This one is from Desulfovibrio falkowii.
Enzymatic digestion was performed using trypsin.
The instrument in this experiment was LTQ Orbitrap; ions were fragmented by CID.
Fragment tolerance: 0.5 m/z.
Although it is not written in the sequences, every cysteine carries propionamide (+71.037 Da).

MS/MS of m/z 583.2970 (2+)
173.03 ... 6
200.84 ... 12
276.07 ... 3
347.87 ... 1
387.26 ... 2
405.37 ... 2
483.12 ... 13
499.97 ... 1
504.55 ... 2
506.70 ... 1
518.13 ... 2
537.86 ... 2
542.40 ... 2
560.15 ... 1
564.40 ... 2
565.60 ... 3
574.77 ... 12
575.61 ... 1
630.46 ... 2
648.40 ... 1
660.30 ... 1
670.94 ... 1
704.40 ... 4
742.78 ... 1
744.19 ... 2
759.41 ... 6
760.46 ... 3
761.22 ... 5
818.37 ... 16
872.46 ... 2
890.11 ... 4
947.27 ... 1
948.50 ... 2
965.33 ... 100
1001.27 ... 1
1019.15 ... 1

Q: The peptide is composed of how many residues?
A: Residue count: 9.

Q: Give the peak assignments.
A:
276.07: y2 +EK
704.40: y5 +WIE
818.37: y6 +N
965.33: y7 +F
483.12: y7²⁺
200.84: b2 +TV
761.22: b6
890.11: b7 +E
744.19: b6-NH3
173.03: a2

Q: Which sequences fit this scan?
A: {"TVFNWIEEK": "99%"}

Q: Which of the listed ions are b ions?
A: b2, b6 and b7.

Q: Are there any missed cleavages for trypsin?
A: Zero.